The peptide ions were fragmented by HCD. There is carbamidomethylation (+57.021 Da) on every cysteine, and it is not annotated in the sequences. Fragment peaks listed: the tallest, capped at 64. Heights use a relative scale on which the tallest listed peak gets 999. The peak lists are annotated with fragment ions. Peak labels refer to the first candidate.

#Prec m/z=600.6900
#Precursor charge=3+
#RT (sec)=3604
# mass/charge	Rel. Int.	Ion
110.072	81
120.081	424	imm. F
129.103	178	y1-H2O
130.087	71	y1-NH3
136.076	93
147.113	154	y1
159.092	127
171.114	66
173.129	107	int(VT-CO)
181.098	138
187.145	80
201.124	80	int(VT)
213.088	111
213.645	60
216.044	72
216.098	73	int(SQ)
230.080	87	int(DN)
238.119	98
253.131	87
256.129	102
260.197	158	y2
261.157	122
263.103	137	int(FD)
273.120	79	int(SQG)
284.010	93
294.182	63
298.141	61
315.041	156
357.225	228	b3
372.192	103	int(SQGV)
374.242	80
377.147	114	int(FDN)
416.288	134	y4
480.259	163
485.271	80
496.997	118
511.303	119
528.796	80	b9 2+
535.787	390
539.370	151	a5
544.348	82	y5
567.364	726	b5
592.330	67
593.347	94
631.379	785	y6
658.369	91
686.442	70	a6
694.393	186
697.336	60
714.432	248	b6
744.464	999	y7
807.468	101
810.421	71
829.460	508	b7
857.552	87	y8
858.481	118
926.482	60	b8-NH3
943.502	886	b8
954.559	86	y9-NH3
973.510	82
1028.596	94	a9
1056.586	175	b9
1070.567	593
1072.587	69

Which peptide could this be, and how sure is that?
RVTPIFDNIISQGVLK
Match probability: 90%

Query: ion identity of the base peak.
Peak at m/z 744.464, assigned y7: the last 7 residues (ISQGVLK), charge 1+.

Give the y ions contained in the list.
y1, y2, y4, y5, y6, y7 and y8.